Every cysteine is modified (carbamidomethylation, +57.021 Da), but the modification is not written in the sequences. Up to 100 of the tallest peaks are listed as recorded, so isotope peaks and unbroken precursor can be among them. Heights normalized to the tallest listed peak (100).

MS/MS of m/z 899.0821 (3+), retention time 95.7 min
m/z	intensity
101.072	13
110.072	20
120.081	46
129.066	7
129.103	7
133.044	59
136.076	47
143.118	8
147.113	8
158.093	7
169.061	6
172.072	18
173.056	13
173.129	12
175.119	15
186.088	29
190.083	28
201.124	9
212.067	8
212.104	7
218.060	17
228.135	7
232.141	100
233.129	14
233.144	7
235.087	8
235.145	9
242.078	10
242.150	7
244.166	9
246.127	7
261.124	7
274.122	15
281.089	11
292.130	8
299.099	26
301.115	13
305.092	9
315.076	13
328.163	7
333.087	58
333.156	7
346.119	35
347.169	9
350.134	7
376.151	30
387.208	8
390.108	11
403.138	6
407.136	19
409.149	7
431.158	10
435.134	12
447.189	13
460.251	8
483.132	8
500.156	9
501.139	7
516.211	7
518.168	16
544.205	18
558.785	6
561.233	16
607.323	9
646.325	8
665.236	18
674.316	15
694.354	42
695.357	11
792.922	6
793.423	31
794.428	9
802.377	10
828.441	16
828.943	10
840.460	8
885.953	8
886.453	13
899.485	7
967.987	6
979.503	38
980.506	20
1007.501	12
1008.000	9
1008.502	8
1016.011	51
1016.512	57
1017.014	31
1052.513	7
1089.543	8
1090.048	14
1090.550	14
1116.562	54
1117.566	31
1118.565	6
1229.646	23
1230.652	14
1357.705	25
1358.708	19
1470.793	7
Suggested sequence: DGCGQFPYDANIQIHWVSFLDGR
Estimated probability: 0.99
Elemental formula: C121H171N33O36S
Monoisotopic mass: 2694.2285 Da
Precursor error: -1.5 ppm
Bond coverage: 20 of 22
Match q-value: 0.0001
From protein: Intermembrane lipid transfer protein VPS13C (VPS13C, Q709C8)
Position in protein: 3036-3058
Order taken from the database: D1-G2, P7-Y8
Annotated peaks:
- immonium Q, 101.072
- immonium H, 110.072
- immonium F, 120.081
- immonium C(cam), 133.044
- immonium Y, 136.076
- y1-NH3, 158.093
- b2, 173.056
- y1, 175.119
- internal-GQ, 186.088
- internal-GC, 218.060
- internal-NI, 228.135
- y2, 232.141
- internal-PY-CO, 233.129
- y2 M+1, 233.144
- internal-IQ, 242.150
- internal-PY, 261.124
- internal-DAN, 301.115
- a3, 305.092
- b3-H2O, 315.076
- b3, 333.087
- internal-GQF, 333.156
- internal-CGQ, 346.119
- y3, 347.169
- internal-YDA, 350.134
- internal-PYD, 376.151
- b4, 390.108
- internal-GCGQ, 403.138
- internal-PYDA, 447.189
- y4, 460.251
- b5-H2O, 500.156
- b5-NH3, 501.139
- b5, 518.168
- y9(2+), 558.785
- internal-PYDAN, 561.233
- y5, 607.323
- b6, 665.236
- internal-PYDANI, 674.316
- y6, 694.354
- y6 M+1, 695.357
- y13(2+), 792.922
- y7, 793.423
- y7 M+1, 794.428
- y14(2+), 828.441
- y14(2+) M+1, 828.943
- y15(2+), 885.953
- y15(2+) M+1, 886.453
- y8, 979.503
- y8 M+1, 980.506
- y17-NH3(2+), 1007.501
- y17-NH3(2+) M+1, 1008.000
- y17-NH3(2+) M+2, 1008.502
- y17(2+), 1016.011
- y17(2+) M+1, 1016.512
- y17(2+) M+2, 1017.014
- y18(2+), 1089.543
- y18(2+) M+1, 1090.048
- y18(2+) M+2, 1090.550
- y9, 1116.562
- y9 M+1, 1117.566
- y9 M+2, 1118.565
- y10, 1229.646
- y10 M+1, 1230.652
- y11, 1357.705
- y11 M+1, 1358.708
- y12, 1470.793

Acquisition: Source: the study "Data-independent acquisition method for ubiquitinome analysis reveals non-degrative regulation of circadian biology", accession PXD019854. The sample material stems from Homo sapiens. Sample details: strain: U2OS; material: cells; treatment: MG132 (proteasome inhibitor); dose: 10 µM; time: 4 h; medium: DMEM with 10% fetal bovine serum; extract: diGly (K-ε-GG) antibody enrichment; fraction: pool P1. Digested with trypsin. Measured on Q Exactive (HCD).